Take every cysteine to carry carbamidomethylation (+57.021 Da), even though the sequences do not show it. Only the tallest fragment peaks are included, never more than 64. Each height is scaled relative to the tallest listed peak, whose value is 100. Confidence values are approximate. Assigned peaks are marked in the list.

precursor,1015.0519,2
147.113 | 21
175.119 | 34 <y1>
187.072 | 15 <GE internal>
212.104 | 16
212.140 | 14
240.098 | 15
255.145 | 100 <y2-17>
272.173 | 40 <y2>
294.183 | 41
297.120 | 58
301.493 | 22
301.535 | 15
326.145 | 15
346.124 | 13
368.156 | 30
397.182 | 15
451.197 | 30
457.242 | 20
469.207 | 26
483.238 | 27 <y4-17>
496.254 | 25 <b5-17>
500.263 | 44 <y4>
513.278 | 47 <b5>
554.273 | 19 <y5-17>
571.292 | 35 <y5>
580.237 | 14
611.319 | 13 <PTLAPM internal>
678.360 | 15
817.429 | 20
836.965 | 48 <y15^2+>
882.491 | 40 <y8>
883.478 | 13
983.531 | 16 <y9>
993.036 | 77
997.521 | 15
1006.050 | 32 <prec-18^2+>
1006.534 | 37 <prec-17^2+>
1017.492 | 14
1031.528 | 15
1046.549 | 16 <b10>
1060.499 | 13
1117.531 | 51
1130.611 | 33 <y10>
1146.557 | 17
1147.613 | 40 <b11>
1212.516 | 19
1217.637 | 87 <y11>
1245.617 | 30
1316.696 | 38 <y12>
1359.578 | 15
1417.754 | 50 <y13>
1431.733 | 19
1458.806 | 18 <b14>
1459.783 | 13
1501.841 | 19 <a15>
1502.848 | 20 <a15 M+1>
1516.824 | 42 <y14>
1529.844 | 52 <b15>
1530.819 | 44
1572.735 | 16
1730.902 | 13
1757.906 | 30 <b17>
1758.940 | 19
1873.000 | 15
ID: VAGERVTVSFTPTLAPMPR - 0.99
Modifications: none | Calculated monoisotopic mass: 2028.0826 Da | Error: +3.3 ppm | Share of listed intensity explained: 55% | Species: Streptomyces peucetius | Neutral mass: 2028.089 Da

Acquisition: The sample was obtained from Streptomyces peucetius subsp. caesius. Proteins were proteolysed with trypsin. Instrument: Q Exactive HF, HCD.